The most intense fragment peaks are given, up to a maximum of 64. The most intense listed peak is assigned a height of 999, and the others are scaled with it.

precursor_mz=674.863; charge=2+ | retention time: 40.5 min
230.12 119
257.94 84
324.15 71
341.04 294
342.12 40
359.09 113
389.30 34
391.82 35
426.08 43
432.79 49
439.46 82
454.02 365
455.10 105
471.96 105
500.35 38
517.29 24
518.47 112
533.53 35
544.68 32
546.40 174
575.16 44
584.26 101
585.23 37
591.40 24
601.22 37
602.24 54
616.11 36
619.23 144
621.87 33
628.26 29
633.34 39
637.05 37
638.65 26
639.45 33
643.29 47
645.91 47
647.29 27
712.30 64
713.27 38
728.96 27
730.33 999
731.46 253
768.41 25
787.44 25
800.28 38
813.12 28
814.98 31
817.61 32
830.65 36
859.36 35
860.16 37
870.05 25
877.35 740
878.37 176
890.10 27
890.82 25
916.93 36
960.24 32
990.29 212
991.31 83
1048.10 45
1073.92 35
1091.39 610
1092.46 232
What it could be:
#1 (+57.02)-SITLFPDENKK (0.70)
#2 other (0.30)
Marked peaks:
389.30,y3
518.47,y4
633.34,y5
730.33,y6
877.35,y7
439.46,y7^2
990.29,y8
1091.39,y9
546.40,y9^2
257.94,b2
359.09,b3
471.96,b4
619.23,b5
960.24,b8
616.11,y5-NH3
712.30,y6-H2O
859.36,y7-H2O
341.04,b3-H2O
454.02,b4-H2O
601.22,b5-H2O
230.12,a2
455.10,b4-H2O isotope
731.46,y6 isotope
878.37,y7 isotope
991.31,y8 isotope
1092.46,y9 isotope

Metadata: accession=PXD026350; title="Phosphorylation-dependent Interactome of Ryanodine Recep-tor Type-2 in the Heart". Sample: Mus musculus. Conditions of this sample: material: heart ventricle lysate. The proteins underwent trypsin digestion. The measurements used LTQ Orbitrap Discovery as the mass spectrometer and CID for fragmentation. The fragment scans are low resolution (about ±0.5 m/z).